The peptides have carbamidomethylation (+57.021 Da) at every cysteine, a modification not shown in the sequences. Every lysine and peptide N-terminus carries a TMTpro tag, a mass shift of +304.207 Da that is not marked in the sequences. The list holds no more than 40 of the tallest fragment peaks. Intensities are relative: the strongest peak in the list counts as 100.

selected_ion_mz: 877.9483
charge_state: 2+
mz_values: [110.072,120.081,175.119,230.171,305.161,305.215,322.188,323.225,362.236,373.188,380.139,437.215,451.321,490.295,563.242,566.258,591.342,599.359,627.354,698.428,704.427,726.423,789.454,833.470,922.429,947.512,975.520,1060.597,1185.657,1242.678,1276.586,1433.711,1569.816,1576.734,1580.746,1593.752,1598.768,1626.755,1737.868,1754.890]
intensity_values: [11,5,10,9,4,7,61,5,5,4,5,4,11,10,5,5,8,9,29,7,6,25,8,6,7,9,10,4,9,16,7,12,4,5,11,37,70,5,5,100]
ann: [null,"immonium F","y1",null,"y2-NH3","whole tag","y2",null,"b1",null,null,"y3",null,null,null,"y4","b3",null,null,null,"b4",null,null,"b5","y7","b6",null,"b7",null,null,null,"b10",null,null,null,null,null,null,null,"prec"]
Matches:
* GTQIENIEEDFR - 98%
Elemental formula: C69[13C]7H120N18[15N]2O27; Monoisotopic mass: 1753.8807 Da; Mass error: +0.7 ppm; Bonds covered: 10 of 11; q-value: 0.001; From protein: Alpha-actinin-1 isoform X4 (ACTN1, A0A9F2QB36); Position in protein: 49-60; Order not shown by the fragments: T2-Q3

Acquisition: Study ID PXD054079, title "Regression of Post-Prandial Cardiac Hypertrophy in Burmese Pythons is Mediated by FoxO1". The sample under study is from Python bivittatus. Sample conditions: material: heart ventricle tissue; mixed: pooled feeding timepoints (TMT multiplex). Digestion protease: trypsin. Source instrument: Q Exactive HF-X. The peak lists were processed by MaxQuant, which moves fragments of known charge to their 1+ m/z.